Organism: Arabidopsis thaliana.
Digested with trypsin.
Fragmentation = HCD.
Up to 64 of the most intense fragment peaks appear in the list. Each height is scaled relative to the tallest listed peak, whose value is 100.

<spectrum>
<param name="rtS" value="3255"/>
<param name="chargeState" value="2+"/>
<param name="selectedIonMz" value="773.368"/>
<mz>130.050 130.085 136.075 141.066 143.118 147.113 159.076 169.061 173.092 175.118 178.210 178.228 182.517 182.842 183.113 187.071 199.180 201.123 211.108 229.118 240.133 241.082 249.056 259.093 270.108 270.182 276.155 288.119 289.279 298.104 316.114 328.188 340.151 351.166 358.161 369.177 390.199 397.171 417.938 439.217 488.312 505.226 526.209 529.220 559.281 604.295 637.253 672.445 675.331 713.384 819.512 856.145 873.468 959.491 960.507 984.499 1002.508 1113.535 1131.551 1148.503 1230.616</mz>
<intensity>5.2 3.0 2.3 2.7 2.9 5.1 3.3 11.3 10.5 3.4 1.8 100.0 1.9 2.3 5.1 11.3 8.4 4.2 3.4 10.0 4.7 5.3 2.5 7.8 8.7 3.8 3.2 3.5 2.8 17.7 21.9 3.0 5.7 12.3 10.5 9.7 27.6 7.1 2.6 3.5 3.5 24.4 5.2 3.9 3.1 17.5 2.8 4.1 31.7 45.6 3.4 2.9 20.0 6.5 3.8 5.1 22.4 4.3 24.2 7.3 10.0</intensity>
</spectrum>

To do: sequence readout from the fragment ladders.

Converting the precursor at m/z 773.368 (2+) to neutral mass gives 1544.721 Da.

y ions, from the C-terminus, starting at water plus a proton (19.018):
y1 147.113: +128.095 = K
y2 276.155: +129.042 = E
y ion 390.199: +114.044 = a gap consistent with N, or G + G
y ion 505.226: +115.027 = D
y ion 604.295: +99.069 = V
y ion 675.331: +71.036 = A
y ion 873.468: +198.137 = a gap consistent with V + V
y ion 1002.508: +129.040 = E
y ion 1131.551: +129.043 = E
y ion 1230.616: +99.065 = V
From the end of the y ladder to the whole peptide (MH+): 315.11 = a gap that may be E + W (this step gives no order)

b ions read from the N-terminal end; the starting point is a proton (1.007):
b ion 187.071: +186.064 = a gap that may be W, or A + D, or E + G (this step gives no order)
b ion 316.114: +129.043 = E

From these steps alone: (186.064 Da)EVEE(198.137 Da)AVD(114.044 Da)EK.

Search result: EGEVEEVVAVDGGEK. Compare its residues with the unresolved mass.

EG accounts for the 186.064 gap (calc. 186.064).
VV accounts for the 198.137 gap (calc. 198.137).
GG accounts for the 114.044 gap (calc. 114.043).
The peptide's calculated mass is 1544.721 Da.

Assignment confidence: 99%
Assignments: 130.085 -> y1-NH3, 147.113 -> y1, 159.076 -> a2, 169.061 -> b2-H2O, 187.071 -> b2, 201.123 -> int EV-CO, 211.108 -> int EV-H2O, 229.118 -> int EV, 241.082 -> int EE-H2O, 259.093 -> int EE, 270.182 -> int VVA, 276.155 -> y2, 288.119 -> a3, 298.104 -> b3-H2O, 316.114 -> b3, 328.188 -> int EVV, 340.151 -> int EVE-H2O, 358.161 -> int EVE, 390.199 -> y4, 397.171 -> b4-H2O, 505.226 -> y5, 526.209 -> b5-H2O, 604.295 -> y6, 675.331 -> y7, 873.468 -> y9, 984.499 -> y10-H2O, 1002.508 -> y10, 1113.535 -> y11-H2O, 1131.551 -> y11, 1230.616 -> y12